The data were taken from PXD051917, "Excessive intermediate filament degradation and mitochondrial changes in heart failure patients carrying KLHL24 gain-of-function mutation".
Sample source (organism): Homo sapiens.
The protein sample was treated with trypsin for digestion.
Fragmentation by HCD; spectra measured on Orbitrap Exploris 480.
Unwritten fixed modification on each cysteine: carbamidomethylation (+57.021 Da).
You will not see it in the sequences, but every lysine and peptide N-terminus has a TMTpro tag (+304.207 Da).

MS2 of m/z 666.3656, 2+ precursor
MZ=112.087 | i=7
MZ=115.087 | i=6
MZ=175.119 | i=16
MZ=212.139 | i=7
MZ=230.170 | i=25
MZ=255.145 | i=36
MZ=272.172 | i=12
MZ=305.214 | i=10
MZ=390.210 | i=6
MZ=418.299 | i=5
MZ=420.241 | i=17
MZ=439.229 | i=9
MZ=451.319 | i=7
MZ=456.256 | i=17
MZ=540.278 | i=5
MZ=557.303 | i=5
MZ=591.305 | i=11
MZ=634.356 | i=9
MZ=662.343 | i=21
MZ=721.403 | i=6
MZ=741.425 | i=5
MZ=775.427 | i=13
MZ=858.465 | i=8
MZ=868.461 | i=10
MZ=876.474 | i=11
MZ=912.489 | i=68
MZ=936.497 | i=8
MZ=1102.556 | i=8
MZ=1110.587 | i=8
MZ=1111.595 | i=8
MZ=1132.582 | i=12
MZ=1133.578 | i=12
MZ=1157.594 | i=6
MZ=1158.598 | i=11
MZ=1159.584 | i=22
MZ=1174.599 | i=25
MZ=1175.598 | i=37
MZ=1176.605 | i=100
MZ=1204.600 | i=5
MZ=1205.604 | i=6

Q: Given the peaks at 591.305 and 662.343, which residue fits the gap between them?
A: The peaks are 71.038 apart, matching alanine (A) with residue mass 71.037.

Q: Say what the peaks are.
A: 175.119 y1, 272.172 y2, 456.256 y4, 557.303 y5, 741.425 y7, 912.489 y9, 420.241 b1, 591.305 b3, 662.343 b4, 775.427 b5, 876.474 b6, 255.145 y2-NH3, 439.229 y4-NH3, 540.278 y5-NH3, 858.465 b6-H2O, 112.087 Imm-R-NH3, 305.214 tag ion

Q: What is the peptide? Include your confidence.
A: DGNALTPSPR
Match confidence: 99%

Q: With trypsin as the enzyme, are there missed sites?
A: No missed sites.

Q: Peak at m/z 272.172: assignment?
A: What appears at m/z 272.172 is y2, namely the last 2 residues (PR), charge 1+.